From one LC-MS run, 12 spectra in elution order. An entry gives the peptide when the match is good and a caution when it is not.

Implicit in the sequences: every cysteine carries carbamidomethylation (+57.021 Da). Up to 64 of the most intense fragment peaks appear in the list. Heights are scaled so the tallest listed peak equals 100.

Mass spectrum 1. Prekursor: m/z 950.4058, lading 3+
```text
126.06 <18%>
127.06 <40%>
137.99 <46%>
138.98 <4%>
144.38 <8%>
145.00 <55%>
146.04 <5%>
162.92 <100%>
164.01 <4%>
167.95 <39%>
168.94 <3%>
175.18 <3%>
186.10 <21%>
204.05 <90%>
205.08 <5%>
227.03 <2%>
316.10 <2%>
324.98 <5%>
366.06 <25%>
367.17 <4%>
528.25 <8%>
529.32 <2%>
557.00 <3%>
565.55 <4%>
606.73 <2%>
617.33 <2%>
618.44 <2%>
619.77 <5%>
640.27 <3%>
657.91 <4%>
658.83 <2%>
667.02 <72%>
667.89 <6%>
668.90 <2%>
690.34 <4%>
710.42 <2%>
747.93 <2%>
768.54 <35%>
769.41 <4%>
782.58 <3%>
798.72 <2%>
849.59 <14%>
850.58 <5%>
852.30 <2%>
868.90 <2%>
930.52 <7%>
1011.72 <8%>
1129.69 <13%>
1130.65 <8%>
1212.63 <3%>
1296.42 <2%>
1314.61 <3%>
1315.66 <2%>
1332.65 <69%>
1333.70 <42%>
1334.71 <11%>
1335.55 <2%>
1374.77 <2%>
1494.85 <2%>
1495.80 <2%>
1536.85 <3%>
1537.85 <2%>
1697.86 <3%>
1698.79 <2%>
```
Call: no peptide assigned
Precursor neutral mass: 2848.196 Da

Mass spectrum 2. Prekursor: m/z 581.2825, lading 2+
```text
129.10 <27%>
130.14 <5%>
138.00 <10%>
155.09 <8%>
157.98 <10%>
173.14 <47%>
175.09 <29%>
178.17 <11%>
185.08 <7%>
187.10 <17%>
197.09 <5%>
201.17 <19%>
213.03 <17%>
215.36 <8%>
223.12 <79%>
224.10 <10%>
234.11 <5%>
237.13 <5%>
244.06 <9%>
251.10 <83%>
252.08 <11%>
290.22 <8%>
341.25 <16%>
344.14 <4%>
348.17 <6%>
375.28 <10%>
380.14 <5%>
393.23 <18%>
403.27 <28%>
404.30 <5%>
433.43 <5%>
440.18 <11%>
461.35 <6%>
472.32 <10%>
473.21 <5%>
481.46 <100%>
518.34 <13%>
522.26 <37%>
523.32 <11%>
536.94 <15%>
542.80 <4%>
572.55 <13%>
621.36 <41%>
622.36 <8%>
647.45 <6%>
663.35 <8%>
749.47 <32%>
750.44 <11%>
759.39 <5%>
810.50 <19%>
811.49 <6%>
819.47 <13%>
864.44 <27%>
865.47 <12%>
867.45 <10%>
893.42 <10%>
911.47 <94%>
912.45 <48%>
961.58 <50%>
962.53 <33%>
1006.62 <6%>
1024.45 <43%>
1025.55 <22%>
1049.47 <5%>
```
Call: unassigned
Precursor neutral mass: 1160.550 Da

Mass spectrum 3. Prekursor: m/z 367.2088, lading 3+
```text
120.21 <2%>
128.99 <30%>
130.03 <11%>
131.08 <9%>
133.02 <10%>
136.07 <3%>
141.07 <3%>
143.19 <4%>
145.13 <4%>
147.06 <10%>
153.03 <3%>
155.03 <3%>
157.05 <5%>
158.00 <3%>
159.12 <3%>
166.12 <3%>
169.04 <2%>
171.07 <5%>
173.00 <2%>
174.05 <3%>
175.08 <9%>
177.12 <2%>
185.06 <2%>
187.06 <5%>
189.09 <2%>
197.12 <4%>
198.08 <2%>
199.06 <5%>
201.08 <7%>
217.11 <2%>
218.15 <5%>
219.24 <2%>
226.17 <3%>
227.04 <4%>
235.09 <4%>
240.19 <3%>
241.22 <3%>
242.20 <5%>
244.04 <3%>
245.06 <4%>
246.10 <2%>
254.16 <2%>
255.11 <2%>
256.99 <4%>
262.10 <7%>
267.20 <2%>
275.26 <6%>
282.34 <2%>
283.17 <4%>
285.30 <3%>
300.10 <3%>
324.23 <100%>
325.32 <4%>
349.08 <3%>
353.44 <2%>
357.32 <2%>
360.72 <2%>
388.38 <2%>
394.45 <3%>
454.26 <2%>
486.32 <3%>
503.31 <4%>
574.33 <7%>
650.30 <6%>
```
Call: unidentified
Precursor neutral mass: 1098.605 Da

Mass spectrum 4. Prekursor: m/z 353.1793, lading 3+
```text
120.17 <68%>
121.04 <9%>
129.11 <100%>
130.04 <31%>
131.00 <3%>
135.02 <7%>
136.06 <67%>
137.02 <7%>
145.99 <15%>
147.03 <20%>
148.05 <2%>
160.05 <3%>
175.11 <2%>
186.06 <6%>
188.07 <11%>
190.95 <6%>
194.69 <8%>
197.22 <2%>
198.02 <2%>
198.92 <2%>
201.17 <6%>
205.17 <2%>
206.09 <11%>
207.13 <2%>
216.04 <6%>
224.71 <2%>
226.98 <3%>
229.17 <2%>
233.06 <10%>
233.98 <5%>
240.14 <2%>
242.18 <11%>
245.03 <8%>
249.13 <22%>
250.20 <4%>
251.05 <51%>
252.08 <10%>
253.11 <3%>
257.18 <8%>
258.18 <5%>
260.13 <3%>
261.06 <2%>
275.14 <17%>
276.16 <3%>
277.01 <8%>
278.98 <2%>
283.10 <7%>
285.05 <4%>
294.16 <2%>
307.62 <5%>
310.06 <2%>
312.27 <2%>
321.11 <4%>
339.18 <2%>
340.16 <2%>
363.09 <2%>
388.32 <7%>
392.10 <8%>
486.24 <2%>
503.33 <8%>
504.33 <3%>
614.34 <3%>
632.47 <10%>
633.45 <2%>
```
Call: DYFEDLKK
Reliability: probable, 95%
Not ruled out: -
Precursor error: +3.1 ppm; Cleavages seen: 6 of 7; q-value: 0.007; Precursor neutral mass: 1056.516 Da
Explained peaks:
- Imm-F, 120.17
- y1-H2O, 129.11
- Imm-Y, 136.06
- y1, 147.03
- y3 2+, 194.69
- a2, 251.05
- y2, 275.14
- b2, 278.98
- y3, 388.32
- y4, 503.33
- y4 isotope, 504.33
- y5, 632.47
- y5 isotope, 633.45

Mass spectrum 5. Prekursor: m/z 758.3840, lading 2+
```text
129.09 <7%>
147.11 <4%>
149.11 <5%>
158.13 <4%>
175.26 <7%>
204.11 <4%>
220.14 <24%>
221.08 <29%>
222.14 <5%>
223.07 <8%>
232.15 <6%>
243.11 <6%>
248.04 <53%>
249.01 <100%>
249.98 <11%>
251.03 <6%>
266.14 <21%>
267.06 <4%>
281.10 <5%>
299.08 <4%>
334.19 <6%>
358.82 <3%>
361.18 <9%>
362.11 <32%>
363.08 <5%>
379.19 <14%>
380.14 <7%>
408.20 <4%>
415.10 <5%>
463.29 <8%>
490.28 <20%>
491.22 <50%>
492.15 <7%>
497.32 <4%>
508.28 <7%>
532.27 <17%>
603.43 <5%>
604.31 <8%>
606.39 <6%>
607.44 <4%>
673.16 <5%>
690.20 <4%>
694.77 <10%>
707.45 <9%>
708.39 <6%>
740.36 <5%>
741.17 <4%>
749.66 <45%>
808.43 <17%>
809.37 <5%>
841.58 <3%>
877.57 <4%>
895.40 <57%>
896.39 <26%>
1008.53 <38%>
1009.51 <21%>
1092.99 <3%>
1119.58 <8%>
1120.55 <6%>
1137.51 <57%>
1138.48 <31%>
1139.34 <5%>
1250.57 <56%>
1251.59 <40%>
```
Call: unidentified
Precursor neutral mass: 1514.753 Da

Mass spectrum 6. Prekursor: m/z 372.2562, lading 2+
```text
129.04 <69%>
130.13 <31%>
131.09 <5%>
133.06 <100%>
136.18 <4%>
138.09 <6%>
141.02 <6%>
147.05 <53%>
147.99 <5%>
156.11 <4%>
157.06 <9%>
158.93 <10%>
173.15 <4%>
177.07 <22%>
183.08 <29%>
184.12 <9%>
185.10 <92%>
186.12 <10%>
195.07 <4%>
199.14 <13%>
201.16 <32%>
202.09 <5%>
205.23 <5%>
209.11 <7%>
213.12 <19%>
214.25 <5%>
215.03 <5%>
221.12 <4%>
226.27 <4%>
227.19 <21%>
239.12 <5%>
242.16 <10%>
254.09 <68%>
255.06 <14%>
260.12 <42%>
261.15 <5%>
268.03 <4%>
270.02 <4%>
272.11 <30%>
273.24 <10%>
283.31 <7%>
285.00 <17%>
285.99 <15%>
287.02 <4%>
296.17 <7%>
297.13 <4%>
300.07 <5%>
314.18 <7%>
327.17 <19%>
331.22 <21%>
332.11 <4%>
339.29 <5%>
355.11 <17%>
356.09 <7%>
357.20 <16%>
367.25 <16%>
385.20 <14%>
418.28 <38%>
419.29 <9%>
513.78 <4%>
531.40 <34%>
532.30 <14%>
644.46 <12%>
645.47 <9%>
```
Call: VLLSALK
Reliability: probable, 95%
Not ruled out: -
Precursor error: +3.5 ppm; Cleavages seen: 6 of 6; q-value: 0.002; Precursor neutral mass: 742.498 Da
Explained peaks:
- y1-H2O, 129.04
- y1, 147.05
- a2, 185.10
- b2-H2O, 195.07
- b2, 213.12
- y2-H2O, 242.16
- y2, 260.12
- y3, 331.22
- y4, 418.28
- y4 isotope, 419.29
- y5, 531.40
- y5 isotope, 532.30
- y6, 644.46

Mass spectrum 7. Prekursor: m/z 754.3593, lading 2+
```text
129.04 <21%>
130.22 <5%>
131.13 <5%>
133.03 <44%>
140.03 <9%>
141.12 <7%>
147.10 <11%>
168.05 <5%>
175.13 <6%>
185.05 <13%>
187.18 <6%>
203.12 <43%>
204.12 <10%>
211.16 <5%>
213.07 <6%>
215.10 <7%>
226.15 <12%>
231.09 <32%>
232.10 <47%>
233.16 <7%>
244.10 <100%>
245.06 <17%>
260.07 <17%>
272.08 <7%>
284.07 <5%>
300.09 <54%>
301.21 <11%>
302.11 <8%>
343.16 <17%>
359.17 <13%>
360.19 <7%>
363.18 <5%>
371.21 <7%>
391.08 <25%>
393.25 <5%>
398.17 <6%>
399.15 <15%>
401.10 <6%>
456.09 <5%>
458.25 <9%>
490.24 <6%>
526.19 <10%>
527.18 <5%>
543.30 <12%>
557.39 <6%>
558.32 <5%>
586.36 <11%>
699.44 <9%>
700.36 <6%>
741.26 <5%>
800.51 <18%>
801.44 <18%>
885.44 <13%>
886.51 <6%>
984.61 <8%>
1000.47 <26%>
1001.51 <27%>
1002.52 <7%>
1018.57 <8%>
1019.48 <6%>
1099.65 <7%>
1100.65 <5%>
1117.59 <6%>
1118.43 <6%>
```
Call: unassigned
Precursor neutral mass: 1506.704 Da

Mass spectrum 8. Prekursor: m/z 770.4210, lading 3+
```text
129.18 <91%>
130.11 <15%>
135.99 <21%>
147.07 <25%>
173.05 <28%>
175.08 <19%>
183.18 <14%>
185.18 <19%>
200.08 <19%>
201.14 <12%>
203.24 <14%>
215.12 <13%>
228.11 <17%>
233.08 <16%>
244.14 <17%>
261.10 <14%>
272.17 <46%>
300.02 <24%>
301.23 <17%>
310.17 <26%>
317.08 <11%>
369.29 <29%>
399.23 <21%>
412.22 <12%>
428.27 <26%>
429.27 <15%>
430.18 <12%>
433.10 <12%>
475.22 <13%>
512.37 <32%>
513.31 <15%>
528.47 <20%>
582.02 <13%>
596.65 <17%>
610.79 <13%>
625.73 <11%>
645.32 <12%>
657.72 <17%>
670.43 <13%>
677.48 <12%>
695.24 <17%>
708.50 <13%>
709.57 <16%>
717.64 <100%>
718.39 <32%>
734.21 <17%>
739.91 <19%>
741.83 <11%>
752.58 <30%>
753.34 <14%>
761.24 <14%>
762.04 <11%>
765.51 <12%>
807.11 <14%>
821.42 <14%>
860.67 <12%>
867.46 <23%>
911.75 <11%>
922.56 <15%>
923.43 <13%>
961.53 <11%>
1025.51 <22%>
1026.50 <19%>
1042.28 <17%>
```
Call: KVPYVDEEGTPVKPLEPNGIK
Reliability: favoured, 80%
Not ruled out: -
Precursor neutral mass: 2308.241 Da
Explained peaks:
- y1-H2O, 129.18
- Imm-Y, 135.99
- y1, 147.07
- a2, 200.08
- b2, 228.11
- y3, 317.08
- y11 2+, 596.65
- b12 2+, 657.72
- y14 2+, 739.91
- y8, 867.46
- y17 2+, 911.75
- b19 2+, 1025.51

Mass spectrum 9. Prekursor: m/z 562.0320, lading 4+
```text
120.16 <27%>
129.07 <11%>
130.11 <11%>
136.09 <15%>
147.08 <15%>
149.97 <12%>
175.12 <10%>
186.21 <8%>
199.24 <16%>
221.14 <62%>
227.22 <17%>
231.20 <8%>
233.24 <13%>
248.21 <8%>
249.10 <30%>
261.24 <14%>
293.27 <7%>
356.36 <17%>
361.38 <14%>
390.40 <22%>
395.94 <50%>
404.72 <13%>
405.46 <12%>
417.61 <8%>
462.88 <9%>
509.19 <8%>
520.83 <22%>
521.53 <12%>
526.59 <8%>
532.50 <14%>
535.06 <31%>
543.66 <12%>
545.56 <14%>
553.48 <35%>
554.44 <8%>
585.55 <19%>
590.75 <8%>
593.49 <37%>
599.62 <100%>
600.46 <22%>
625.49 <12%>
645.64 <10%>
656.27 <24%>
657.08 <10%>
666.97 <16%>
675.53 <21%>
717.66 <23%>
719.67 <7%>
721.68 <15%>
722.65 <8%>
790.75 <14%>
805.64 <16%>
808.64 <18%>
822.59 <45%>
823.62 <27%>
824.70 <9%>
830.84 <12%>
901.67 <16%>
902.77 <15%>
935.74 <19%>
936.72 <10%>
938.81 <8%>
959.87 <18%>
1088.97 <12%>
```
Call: RDSGHPASPYEIIFLRDSQG
Reliability: probable, 90%
Not ruled out: -
Precursor error: +2.9 ppm; Cleavages seen: 8 of 19; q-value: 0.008; Precursor neutral mass: 2244.099 Da
Explained peaks:
- Imm-F, 120.16
- y2-H2O, 186.21
- b7 2+, 361.38
- b10 2+, 535.06
- b5, 553.48
- b5 isotope, 554.44
- b11 2+, 599.62
- b12 2+, 656.27
- y6, 675.53
- y12 2+, 719.67
- b7, 721.68
- b7 isotope, 722.65
- b8, 808.64
- y7, 822.59
- y7 isotope, 823.62
- y8, 935.74
- y8 isotope, 936.72

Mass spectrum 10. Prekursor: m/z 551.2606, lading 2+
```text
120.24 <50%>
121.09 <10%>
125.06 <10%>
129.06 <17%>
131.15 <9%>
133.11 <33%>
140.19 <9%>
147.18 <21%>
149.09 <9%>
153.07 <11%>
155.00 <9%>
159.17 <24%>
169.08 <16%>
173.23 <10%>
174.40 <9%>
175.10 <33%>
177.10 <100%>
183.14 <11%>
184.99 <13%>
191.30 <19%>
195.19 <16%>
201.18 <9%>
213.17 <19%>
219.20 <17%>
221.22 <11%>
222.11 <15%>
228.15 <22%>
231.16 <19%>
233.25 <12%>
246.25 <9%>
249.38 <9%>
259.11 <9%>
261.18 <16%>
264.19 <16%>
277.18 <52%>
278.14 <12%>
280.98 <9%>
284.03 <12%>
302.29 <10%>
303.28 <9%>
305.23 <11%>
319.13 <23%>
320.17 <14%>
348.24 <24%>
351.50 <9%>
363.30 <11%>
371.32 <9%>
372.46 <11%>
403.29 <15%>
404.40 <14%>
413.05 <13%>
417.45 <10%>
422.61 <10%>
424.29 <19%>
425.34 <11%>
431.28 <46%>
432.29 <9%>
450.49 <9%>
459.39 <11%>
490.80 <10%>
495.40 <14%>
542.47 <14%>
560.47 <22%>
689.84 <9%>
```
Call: ETAFEFLSSA
Reliability: uncertain, 50%
Not ruled out: -
Precursor neutral mass: 1100.507 Da
Explained peaks:
- Imm-F, 120.24
- y2, 177.10
- b2-H2O, 213.17
- b2, 231.16
- y3, 264.19
- b3, 302.29
- b4-H2O, 431.28
- b4-H2O isotope, 432.29
- p-H2O 2+, 542.47

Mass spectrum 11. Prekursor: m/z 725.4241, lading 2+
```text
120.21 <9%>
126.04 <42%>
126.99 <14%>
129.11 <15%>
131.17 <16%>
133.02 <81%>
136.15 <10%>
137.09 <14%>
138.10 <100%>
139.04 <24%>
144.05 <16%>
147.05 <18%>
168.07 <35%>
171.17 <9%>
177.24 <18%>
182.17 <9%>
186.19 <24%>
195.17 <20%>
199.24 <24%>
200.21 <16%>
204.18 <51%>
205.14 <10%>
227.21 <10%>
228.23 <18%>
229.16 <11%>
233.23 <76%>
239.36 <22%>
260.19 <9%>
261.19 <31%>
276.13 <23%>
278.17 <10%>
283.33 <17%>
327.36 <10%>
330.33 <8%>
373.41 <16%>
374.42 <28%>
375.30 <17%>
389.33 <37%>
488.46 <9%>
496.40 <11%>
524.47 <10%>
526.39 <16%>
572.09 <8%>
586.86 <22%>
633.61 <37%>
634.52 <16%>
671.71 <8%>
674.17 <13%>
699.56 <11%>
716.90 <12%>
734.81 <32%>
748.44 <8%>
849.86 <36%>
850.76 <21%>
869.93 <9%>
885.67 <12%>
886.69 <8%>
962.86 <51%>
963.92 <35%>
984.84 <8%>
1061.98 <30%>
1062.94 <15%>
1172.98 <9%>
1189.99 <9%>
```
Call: LFQVLDTPYLLK
Reliability: secure, 99%
Not ruled out: -
Precursor error: +4.0 ppm; Cleavages seen: 7 of 11; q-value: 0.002; Precursor neutral mass: 1448.834 Da
Explained peaks:
- Imm-F, 120.21
- Imm-Y, 136.15
- a2, 233.23
- b2, 261.19
- y3, 373.41
- b3, 389.33
- b4, 488.46
- y5, 633.61
- y5 isotope, 634.52
- b6-NH3, 699.56
- p-H2O 2+, 716.90
- y6, 734.81
- y7, 849.86
- y7 isotope, 850.76
- y8, 962.86
- y8 isotope, 963.92
- y9, 1061.98
- y9 isotope, 1062.94
- b10-H2O or y10-NH3, 1172.98
- y10, 1189.99

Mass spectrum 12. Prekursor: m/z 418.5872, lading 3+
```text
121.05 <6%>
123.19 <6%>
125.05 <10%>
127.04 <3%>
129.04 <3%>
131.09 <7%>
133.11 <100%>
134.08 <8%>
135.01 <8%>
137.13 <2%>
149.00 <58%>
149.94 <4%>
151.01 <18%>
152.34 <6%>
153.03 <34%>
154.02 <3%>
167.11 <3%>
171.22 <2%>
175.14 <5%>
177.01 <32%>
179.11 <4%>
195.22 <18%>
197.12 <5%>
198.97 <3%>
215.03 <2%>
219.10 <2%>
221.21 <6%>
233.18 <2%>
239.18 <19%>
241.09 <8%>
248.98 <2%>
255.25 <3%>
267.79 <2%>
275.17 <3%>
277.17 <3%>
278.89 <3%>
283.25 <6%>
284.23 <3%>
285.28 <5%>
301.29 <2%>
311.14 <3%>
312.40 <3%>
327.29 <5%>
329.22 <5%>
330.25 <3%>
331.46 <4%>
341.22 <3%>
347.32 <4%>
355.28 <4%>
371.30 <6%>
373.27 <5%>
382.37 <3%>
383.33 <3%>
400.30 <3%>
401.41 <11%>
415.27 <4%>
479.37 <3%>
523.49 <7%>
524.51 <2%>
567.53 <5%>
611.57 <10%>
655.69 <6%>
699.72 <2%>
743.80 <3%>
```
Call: unassigned
Precursor neutral mass: 1252.740 Da

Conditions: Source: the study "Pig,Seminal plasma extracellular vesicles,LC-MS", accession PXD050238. Species of origin: Sus scrofa domesticus. Proteomics of seminal plasma extracellular vesicles from boars with extremely high or low sperm motility, to find protein biomarkers related to sperm motility. Twelve boars were studied, six per motility group. Recorded for this sample: strain: Yorkshire; material: seminal plasma extracellular vesicles; extract: ultracentrifugation-isolated vesicles, urea lysis, FASP trypsin digest. The proteins underwent trypsin digestion. Which instrument and fragmentation? Orbitrap Fusion and HCD. Fragment tolerance: 0.5 m/z.